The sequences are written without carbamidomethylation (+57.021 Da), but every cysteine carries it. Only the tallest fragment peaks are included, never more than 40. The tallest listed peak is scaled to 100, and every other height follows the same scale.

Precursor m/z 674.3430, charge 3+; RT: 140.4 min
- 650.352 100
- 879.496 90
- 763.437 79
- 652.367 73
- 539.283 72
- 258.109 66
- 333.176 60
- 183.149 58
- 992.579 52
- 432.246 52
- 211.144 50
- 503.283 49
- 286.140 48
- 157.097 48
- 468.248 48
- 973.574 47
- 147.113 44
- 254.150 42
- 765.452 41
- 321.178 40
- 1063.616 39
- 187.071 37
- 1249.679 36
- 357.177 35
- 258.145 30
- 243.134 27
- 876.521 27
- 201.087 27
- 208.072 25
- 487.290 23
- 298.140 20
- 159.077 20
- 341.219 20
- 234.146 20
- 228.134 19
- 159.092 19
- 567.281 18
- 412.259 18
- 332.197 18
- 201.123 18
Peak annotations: {"y1": 147.113, "b2": 159.077, "internal AVG": 228.134, "b3-H2O": 254.150, "y2-H2O": 258.145, "internal VGE": 286.140, "internal IFA": 332.197, "y3": 333.176, "internal AVGE": 357.177, "y4": 432.246, "y9^2": 487.290, "y5": 503.283, "y6": 650.352, "y7": 763.437, "y8": 876.521, "y9": 973.574}
Proposed sequence: ASLETTNDTDPLIFAVGEK (confident, 99%)
Modified residues: none
Mass error: +3.5 ppm
Explained intensity: 42%
Bond coverage: 9 of 18
From protein: PAT complex subunit CCDC47 (ccdc-47, Q23382)
Observed mass: 2020.007 Da
Order not shown by the fragments: A1-S2, L3-D10, G17-E18

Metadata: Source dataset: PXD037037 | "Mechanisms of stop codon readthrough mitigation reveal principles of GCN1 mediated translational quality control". The study covers Caenorhabditis elegans and Homo sapiens. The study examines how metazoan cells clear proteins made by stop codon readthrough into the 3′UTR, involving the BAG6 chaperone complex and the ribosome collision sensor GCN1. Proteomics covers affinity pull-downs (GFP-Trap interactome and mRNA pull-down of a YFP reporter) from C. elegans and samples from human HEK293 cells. Cleavage enzyme: trypsin. Data were collected with HCD fragmentation on Q Exactive HF.